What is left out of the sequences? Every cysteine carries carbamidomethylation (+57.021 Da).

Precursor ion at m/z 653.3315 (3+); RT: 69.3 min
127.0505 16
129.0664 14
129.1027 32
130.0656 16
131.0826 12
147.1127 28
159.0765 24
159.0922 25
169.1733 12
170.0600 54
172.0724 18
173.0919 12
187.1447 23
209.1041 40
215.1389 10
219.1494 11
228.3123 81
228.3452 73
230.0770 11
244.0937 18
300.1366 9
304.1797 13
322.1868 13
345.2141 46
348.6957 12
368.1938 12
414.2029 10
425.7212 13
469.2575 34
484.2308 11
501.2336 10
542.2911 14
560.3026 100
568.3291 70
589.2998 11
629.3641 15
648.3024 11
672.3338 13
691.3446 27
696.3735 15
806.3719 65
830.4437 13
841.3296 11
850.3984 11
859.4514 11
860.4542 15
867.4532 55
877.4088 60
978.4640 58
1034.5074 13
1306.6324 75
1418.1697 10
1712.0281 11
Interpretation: HALFVQGNLTADMPSGTAK, probability 99%
Mods: none
Precursor mass error: -0.0 ppm
Protein: Transferrin binding protein-like solute binding protein (NCTC10529_01231, A0AAX2J3T2)
Protein positions: 184-202
Neutral mass: 1956.973 Da
Residues whose order the peaks leave open: H1-A2, G7-N8, P14-A18
Ions assigned: y1 at 147.1127 | y6 at 560.3026 | y7 at 691.3446 | y8 at 806.3719 | y9 at 877.4088 | y10 at 978.4640 | b2 at 209.1041 | b3 at 322.1868 | b4 at 469.2575 | b5 at 568.3291 | b6 at 696.3735 | b6²⁺ at 348.6957 | b8 at 867.4532 | y1-H2O at 129.1027 | y6-H2O at 542.2911 | b3-H2O at 304.1797 | b7-H2O²⁺ at 368.1938 | b8-NH3²⁺ at 425.7212 | internal GT-CO at 131.0826 | internal GT at 159.0765 | internal GN at 172.0724 | internal TA at 173.0919 | internal LT-CO at 187.1447 | internal LT at 215.1389

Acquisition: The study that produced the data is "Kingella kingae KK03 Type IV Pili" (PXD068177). The sample derives from Kingella kingae PYKK081. Proteomic identification of proteins in purified type IV pili from wild-type Kingella kingae strain KK03, used to find the minor pilins that make up the pilus. A single pilus preparation was analysed; the rest of the study used genetics, adherence, motility and transformation assays. Peptides were produced with trypsin as the protease. MS/MS acquired on Orbitrap Exploris 480.